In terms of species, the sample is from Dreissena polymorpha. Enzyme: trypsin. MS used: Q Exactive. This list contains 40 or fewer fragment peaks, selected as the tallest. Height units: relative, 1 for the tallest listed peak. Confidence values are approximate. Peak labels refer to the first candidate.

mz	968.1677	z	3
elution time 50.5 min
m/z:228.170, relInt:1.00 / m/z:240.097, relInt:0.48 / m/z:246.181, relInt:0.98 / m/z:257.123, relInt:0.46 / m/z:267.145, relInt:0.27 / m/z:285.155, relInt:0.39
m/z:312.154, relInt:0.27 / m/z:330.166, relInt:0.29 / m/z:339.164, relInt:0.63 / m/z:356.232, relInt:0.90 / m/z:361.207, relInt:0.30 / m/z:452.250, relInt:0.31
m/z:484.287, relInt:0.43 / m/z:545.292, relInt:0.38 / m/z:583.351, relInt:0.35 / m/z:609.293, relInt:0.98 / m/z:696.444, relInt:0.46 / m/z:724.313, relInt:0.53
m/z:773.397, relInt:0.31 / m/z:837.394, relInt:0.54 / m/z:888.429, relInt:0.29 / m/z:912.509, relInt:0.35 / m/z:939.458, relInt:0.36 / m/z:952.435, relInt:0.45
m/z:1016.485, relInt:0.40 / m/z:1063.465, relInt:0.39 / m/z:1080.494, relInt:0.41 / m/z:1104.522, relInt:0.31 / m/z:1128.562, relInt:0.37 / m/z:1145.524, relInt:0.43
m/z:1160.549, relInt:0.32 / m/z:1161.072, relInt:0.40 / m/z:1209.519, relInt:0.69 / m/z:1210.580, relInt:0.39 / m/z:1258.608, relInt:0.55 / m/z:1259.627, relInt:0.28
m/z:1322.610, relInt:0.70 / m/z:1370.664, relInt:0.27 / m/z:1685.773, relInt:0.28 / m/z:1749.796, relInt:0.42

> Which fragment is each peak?
y2 +VK (246.181), y3 +D (361.207), y5 +TM(+15.99) (609.293), y6 +D (724.313), y7 +L (837.394), y8 +D (952.435), y9 +Q (1080.494), y10 +E (1209.519), y11 +L (1322.610), y15 (1749.796), y16^2+ +K (939.458), y20^2+ (1160.549), b2 +VK (228.170), b3 +Q (356.232), b4 +Q (484.287), b5 +V (583.351), b6 +I (696.444), b8 +SE (912.509), y5-CH4SO (545.292), y7-CH4SO (773.397), y8-CH4SO (888.429), y9-CH4SO (1016.485), y9-NH3 (1063.465), y10-CH4SO (1145.524), y11-CH4SO (1258.608), y20-CH4SO^2+ (1128.562), internal QQ (257.123), internal ISE-H2O (312.154), internal ISE (330.166)

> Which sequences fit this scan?
* VKQQVISEIKGNQQLEQDLDTM(+15.99)DVK [secure]